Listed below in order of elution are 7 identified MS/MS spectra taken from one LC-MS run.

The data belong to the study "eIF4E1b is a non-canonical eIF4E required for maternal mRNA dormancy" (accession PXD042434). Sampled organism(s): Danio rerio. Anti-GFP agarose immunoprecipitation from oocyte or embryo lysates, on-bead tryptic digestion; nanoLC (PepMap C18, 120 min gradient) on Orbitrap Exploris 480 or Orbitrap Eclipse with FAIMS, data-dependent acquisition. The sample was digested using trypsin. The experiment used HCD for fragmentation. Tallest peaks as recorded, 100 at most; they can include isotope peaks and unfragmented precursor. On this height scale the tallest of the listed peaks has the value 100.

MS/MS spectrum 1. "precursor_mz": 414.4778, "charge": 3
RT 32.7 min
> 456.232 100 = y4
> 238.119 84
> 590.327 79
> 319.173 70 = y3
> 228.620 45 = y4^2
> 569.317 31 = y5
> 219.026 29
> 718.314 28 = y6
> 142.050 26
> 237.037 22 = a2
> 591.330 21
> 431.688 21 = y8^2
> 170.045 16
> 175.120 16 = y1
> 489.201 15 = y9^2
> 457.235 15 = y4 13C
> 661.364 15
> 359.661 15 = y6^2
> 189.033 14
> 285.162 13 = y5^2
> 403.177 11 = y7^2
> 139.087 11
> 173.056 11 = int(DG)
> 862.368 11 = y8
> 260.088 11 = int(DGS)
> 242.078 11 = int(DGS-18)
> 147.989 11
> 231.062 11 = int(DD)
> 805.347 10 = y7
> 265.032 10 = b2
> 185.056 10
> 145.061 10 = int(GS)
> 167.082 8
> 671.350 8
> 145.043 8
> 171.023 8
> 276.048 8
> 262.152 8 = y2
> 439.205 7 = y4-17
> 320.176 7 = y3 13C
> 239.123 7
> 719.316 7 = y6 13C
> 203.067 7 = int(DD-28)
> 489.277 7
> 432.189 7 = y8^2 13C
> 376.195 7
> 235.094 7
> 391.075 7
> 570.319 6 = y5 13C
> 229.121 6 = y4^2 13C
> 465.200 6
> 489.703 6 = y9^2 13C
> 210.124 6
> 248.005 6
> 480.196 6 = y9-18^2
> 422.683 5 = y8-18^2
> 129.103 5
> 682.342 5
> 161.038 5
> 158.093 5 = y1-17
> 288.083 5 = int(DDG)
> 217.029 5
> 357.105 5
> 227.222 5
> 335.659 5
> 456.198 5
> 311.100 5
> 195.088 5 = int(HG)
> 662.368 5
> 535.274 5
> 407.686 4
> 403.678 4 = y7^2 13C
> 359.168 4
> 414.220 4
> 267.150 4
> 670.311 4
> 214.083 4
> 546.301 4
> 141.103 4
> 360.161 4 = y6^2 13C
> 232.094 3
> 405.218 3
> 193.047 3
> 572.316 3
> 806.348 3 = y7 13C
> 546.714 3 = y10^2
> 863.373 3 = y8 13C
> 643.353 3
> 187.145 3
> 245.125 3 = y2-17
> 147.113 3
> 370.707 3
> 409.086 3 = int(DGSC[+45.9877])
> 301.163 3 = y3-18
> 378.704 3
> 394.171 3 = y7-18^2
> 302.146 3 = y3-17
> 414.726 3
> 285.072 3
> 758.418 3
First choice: C[+45.9877]DDGSC[+45.9877]IHGSR, 90%

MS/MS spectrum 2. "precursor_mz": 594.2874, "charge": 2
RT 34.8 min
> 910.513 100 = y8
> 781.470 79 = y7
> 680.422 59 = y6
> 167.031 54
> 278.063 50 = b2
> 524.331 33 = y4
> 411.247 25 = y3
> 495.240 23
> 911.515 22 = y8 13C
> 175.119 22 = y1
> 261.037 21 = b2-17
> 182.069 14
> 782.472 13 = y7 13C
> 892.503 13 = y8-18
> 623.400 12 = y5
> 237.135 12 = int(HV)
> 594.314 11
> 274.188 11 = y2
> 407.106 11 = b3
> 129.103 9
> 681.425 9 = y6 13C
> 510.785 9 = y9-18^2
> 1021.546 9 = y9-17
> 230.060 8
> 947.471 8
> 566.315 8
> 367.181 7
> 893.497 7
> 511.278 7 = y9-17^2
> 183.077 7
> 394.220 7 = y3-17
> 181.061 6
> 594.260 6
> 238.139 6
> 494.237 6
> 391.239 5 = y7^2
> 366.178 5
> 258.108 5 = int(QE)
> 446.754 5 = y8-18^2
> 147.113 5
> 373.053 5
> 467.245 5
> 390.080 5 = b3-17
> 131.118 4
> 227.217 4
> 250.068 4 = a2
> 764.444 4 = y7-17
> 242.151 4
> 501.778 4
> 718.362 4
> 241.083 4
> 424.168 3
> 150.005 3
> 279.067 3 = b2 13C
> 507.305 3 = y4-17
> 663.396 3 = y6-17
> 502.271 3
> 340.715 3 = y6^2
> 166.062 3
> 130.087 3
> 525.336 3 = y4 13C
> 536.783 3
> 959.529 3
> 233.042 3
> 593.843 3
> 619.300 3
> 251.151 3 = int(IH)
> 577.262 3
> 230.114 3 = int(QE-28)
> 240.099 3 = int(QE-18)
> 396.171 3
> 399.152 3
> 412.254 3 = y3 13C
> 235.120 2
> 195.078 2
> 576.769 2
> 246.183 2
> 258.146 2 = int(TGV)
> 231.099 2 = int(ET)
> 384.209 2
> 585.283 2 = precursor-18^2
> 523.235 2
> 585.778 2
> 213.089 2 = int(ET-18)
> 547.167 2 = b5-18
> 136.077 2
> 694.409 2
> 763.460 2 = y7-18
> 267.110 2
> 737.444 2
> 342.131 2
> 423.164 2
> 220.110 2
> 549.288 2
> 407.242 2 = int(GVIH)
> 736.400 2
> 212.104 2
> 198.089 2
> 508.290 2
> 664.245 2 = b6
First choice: C[+45.9877]QETGVIHVR, 90%

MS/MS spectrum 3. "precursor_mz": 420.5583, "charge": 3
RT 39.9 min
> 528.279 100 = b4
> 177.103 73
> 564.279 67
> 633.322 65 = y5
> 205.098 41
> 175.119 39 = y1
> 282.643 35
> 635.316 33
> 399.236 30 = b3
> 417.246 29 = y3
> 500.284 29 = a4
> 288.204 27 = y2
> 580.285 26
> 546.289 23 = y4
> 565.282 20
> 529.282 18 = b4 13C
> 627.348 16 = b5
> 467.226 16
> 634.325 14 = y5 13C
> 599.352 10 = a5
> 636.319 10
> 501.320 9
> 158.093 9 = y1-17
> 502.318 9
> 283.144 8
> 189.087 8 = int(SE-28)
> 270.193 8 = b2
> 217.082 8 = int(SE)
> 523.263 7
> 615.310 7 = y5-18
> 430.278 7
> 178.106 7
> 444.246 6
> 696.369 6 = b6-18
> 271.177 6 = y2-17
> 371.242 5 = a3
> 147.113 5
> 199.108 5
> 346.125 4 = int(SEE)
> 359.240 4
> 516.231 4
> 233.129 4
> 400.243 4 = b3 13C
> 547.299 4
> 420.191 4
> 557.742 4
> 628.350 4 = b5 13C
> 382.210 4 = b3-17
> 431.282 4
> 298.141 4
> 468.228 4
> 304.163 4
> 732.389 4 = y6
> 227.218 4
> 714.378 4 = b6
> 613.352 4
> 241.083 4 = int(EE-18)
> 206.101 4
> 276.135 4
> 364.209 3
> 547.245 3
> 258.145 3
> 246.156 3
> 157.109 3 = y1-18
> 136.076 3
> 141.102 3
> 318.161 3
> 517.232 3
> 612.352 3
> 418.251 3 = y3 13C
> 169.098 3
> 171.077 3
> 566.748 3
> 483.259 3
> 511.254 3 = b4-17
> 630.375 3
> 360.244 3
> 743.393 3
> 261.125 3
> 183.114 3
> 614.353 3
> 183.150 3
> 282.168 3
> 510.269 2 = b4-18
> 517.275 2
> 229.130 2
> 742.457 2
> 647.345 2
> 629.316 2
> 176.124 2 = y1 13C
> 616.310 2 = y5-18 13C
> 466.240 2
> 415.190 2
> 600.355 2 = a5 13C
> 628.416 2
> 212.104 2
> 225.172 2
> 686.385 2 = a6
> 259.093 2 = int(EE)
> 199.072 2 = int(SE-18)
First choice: RLEEVSEELR, 99%
Monoisotopic mass: 1258.6517 Da; Matched intensity: 49%; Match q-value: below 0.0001
Further peaks fit a co-eluting peptide: KEEELQAALAR, 3+, precursor 419.90. Ions: 246.156 (y2), 258.145 (b2), 359.240 (y3), 430.278 (y4), 516.231 (b4), 629.316 (b5), 742.457 (y7)

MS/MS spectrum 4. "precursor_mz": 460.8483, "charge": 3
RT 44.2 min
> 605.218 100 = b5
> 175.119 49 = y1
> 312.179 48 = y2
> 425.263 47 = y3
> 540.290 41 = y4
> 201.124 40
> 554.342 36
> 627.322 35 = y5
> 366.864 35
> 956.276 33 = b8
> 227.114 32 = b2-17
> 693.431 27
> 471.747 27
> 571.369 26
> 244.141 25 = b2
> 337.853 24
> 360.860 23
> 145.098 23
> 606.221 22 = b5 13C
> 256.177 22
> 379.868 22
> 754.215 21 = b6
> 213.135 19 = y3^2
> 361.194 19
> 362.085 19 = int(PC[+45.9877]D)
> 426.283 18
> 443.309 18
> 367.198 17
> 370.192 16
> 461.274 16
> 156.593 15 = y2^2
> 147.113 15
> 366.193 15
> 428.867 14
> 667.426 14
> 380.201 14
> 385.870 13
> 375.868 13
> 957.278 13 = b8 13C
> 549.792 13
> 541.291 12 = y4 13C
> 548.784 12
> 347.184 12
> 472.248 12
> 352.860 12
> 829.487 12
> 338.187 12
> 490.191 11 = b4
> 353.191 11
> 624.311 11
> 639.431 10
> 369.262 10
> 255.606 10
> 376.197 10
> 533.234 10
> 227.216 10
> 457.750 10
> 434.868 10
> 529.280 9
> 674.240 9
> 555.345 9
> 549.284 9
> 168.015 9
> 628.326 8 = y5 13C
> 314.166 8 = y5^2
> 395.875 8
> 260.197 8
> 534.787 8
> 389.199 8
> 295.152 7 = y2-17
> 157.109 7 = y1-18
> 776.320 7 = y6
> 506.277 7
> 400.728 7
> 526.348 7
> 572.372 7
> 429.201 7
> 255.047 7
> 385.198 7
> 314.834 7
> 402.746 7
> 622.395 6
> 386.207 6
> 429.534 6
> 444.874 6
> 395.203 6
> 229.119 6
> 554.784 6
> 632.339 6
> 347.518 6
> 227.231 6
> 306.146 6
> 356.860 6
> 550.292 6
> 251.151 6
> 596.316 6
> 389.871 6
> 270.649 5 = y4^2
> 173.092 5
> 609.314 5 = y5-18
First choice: SRPC[+45.9877]DC[+45.9877]SDLHR, 90%

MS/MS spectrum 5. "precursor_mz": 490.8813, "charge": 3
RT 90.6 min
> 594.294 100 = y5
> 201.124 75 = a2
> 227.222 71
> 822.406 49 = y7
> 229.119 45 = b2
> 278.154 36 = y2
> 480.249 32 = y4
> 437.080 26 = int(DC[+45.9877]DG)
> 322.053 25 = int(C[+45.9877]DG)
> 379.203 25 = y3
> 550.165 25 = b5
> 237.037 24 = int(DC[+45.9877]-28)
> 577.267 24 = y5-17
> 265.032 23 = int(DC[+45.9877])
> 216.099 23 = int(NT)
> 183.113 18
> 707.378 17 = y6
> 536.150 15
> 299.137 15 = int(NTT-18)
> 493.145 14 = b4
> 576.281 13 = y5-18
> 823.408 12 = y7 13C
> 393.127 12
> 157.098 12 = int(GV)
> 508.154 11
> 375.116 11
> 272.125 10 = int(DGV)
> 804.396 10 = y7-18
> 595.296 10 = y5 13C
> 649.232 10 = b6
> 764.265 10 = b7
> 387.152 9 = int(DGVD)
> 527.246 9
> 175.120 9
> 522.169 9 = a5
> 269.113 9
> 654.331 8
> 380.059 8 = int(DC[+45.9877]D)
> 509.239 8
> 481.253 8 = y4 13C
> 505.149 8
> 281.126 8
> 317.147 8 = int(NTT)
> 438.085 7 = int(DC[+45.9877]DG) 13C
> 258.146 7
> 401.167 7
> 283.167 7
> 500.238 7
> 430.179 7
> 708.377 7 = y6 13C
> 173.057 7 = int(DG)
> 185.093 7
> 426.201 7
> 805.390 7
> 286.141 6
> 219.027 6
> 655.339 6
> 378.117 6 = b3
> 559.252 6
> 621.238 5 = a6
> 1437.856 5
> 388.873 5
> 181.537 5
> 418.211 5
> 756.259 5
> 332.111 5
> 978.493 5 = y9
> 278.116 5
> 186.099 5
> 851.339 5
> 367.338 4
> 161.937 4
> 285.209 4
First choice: LDC[+45.9877]DGVDINTTMK, 90%

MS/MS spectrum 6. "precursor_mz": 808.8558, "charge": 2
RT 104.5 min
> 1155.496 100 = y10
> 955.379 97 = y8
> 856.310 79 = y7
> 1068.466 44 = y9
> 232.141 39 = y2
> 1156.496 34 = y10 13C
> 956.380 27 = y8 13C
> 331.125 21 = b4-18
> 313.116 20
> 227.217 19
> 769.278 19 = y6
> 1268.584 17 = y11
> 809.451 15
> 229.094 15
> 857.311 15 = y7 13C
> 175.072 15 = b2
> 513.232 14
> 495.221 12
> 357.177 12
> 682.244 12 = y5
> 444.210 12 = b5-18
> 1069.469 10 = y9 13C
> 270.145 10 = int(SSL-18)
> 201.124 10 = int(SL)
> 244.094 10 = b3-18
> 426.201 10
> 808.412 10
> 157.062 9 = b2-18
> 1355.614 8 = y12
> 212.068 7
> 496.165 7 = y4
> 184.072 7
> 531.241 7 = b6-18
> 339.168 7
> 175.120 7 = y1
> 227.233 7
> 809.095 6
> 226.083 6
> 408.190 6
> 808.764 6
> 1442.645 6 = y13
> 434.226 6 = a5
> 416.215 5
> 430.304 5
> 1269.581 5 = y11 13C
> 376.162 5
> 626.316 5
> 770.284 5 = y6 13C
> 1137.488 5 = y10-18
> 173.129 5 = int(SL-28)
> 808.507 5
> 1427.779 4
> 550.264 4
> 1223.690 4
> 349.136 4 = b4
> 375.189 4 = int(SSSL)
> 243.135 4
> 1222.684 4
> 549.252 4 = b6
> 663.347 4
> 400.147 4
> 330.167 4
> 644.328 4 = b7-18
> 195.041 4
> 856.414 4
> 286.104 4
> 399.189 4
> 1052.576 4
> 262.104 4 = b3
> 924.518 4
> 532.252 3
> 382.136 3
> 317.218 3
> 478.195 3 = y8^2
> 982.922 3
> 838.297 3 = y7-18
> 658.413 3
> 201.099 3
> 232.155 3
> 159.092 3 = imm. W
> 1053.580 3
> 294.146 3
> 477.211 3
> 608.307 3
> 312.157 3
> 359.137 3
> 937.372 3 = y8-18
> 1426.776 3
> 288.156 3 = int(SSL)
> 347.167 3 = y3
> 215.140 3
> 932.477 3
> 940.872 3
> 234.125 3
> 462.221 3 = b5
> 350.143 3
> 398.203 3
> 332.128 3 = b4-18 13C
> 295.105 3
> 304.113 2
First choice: SSSSLSIVSSWC[+45.9877]DGR, 90%

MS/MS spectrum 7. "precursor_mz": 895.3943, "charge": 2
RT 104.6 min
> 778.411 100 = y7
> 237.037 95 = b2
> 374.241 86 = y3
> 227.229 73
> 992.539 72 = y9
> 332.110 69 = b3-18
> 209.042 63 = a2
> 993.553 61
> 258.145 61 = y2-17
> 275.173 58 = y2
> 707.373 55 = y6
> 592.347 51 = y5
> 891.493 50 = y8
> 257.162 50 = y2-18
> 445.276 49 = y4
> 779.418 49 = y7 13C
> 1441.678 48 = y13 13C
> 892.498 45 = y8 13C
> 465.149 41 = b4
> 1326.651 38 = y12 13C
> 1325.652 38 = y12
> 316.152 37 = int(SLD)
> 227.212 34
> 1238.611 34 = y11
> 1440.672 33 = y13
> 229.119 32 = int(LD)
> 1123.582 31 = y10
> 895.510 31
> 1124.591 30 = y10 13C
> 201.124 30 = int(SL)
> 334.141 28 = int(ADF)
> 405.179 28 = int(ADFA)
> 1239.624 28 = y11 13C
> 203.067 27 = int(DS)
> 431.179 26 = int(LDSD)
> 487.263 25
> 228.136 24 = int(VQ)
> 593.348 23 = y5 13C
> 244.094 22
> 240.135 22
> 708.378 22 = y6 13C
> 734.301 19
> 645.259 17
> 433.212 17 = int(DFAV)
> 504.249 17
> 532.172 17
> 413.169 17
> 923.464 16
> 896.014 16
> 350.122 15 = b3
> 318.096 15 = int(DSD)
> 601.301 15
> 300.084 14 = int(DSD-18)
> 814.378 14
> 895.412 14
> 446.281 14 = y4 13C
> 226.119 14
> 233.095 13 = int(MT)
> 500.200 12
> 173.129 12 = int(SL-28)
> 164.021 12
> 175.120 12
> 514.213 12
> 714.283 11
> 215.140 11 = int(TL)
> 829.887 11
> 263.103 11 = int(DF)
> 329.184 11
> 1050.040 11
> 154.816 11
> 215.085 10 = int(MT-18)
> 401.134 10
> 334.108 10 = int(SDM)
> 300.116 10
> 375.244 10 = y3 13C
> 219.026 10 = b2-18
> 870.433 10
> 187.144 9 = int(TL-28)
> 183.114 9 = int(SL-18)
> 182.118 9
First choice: C[+45.9877]SLDSDMTLADFAVQK, 90%